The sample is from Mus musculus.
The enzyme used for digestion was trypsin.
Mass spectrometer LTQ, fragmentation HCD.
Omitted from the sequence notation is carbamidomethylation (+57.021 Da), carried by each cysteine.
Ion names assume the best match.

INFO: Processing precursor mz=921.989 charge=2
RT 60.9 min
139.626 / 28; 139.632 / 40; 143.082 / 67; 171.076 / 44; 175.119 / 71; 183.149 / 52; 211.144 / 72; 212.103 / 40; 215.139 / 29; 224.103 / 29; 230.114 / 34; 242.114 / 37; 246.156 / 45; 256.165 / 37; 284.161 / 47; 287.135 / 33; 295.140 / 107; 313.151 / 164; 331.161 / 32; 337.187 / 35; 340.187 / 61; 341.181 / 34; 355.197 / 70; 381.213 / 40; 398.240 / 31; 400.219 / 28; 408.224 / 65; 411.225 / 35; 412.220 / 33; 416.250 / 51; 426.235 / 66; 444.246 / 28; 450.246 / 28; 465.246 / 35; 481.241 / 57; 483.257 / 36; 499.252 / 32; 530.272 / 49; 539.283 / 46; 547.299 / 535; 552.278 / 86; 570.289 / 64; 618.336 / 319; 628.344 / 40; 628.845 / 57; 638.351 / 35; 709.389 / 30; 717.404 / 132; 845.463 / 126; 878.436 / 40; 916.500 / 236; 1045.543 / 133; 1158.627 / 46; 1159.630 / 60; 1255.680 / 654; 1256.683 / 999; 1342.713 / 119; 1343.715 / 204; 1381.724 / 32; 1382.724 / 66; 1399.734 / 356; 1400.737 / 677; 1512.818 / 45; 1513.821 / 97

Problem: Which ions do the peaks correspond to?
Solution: b2 (143.082), y1 (175.119), internal PL-CO (183.149), internal PL (211.144), b3-H2O (212.103), internal TL (215.139), internal GSP-H2O (224.103), b3 (230.114), internal GSP (242.114), y2 (246.156), b4-H2O (313.151), b4 (331.161), internal PLE (340.187), internal LGSP (355.197), internal PLEA (411.225), a5 (416.250), b5-H2O (426.235), b5 (444.246), y4 (450.246), b6-H2O (483.257), y5-NH3 (530.272), internal PLEAQ (539.283), y5 (547.299), b7-H2O (570.289), y6 (618.336), y12^2 (628.344), y12^2+i (628.845), internal PLEAQV (638.351), y7 (717.404), y8 (845.463), y9 (916.500), y10 (1045.543), y11 (1158.627), y11+i (1159.630), y12 (1255.680), y12+i (1256.683), y13 (1342.713), y14-H2O (1381.724), y14 (1399.734), y15 (1512.818)

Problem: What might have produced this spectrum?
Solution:
* AASTLGSPLEAQVAPGFAR - confident

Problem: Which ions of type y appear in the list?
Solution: y1, y2, y4, y5, y6, y7, y8, y9, y10, y11, y12, y13, y14 and y15.

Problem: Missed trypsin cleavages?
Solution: No missed cleavages.

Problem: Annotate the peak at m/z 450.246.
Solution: That peak, m/z 450.246, is y4: the last 4 residues (GFAR), charge 1+.

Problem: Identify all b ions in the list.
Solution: b2, b3, b4 and b5.